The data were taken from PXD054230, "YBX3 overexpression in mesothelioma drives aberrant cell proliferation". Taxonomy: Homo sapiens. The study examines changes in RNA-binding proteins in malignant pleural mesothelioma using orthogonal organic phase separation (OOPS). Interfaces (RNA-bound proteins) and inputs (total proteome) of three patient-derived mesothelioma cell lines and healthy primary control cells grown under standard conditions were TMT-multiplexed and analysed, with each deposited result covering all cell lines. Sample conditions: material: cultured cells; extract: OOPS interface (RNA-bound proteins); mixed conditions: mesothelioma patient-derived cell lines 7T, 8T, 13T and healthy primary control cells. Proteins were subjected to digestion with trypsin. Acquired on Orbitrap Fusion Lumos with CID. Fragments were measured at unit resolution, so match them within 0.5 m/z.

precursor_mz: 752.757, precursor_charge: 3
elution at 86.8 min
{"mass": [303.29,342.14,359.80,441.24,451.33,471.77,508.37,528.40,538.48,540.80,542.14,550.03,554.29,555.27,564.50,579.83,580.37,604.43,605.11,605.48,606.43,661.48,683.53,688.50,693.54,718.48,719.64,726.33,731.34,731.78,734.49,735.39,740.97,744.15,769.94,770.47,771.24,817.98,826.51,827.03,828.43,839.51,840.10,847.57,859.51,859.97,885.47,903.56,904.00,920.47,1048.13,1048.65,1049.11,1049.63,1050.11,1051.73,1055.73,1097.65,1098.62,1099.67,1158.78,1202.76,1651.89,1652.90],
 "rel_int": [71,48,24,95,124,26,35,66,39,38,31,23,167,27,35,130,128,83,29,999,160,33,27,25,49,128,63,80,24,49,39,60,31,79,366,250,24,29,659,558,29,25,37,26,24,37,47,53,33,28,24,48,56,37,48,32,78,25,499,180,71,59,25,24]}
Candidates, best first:
#1 [+304.2071]-TLYSDTIPEDVLPGK[+304.2071], high
Chemical formula: C90[13C]14H168N18[15N]4O32 | Intensity explained: 57% | Bond coverage: 5 of 14 | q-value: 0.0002 | Organism: Homo sapiens | Precursor neutral mass: 2255.249 Da
Peak annotations: 605.48 (y3), 826.51 (b12++), 1098.62 (b7), 769.94 (b11++), 1099.67 (b7 isotope), 606.43 (y3 isotope), 579.83 (y8++), 718.48 (y4), 451.33 (y1), 303.29 (y3++), 1158.78 (y8), 719.64 (y4 isotope), 735.39 (y11-H2O++), 903.56 (b14++), 540.80 (b7-H2O++), 508.37 (y2), 1651.89 (b12), 359.80 (y4++), 1652.90 (b12 isotope), 550.03 (b7++)